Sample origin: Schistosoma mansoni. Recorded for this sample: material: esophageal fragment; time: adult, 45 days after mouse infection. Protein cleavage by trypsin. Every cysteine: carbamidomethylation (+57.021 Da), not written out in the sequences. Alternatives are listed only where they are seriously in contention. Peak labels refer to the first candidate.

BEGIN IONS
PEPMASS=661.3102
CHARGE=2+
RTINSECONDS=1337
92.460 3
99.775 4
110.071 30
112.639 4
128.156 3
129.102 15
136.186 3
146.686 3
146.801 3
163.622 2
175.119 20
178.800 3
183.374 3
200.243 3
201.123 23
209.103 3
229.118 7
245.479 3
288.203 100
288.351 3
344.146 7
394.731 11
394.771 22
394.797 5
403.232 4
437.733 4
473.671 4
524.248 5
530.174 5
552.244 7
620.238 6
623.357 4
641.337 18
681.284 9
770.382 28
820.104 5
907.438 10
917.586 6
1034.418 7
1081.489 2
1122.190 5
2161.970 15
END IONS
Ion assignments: y1 +R (175.119) | y2 +I (288.203) | y3 +D (403.232) | y5 +TH (641.337) | y6 +E (770.382) | y7 +H (907.438) | b2 +DL (229.118) | b3 +D (344.146) | b5 +AH (552.244) | b6 +E (681.284) | b9 +THD (1034.418) | a2 (201.123) | a5 (524.248) | internal AH (209.103) | immonium H (110.071)
Best hit: DLDAHETHDIR [near certain, 99%]
Mods: none
Chemical formula: C54H84N18O21
Measured neutral mass: 1320.606 Da
Residues whose order the peaks leave open: D1-L2, T7-H8